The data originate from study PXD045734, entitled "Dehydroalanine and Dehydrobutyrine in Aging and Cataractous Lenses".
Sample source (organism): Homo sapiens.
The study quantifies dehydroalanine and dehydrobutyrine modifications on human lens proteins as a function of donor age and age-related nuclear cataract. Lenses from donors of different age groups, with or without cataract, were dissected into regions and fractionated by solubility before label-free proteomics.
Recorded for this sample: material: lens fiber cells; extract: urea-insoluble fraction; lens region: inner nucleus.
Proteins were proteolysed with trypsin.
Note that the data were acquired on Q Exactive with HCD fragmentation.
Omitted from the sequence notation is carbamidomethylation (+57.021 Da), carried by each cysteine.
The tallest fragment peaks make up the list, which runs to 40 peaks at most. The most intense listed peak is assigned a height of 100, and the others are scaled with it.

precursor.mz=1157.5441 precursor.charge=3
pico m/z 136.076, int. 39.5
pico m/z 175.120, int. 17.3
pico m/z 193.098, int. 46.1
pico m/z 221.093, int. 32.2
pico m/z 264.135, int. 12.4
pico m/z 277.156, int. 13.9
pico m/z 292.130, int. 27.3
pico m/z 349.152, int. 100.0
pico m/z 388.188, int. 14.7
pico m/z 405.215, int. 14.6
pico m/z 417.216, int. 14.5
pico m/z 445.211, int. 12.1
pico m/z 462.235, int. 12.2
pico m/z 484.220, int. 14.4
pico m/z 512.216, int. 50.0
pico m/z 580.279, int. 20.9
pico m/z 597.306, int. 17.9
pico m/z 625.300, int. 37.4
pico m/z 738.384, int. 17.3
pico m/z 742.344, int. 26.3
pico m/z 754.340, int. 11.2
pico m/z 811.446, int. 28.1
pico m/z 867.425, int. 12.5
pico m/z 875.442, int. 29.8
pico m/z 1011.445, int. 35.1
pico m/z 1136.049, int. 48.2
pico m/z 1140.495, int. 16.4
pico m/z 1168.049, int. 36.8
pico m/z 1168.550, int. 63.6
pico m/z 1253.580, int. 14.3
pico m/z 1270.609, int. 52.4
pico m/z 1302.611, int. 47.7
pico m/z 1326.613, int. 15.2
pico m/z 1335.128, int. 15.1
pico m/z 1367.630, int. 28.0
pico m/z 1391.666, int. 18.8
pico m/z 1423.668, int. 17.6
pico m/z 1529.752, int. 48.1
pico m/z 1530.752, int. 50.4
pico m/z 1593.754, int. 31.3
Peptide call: GYQYLLEPGDFRHWN(deam)EWGAFQPQM(ox)QSLR (70%); or GYQYLLEPGDFRHWN(deam)EWGAFQP(ox)QMQSLR (10%); or GYQYLLEPGDFRHWNEWGAFQ(deam)PQM(ox)QSLR (5%); or another sequence or form (15%)
Same sequence; the site is what is uncertain.
What each peak is (best match):
mz,ion
136.076,imm Y
175.120,y1
193.098,a2
221.093,b2
264.135,internal YQ-CO
277.156,internal YL
292.130,internal YQ
349.152,b3
405.215,internal QYL
484.220,a4
512.216,b4
597.306,a5
625.300,b5
738.384,b6
811.446,y7-CH4SO
867.425,b7
875.442,y7
1136.049,y18-CH4SO++
1168.049,y18++
1168.550,y18++ M+1
1302.611,y21++
1391.666,y23-CH4SO++
1423.668,y23++
1529.752,y13-CH4SO
1530.752,y13-CH4SO M+1
1593.754,y13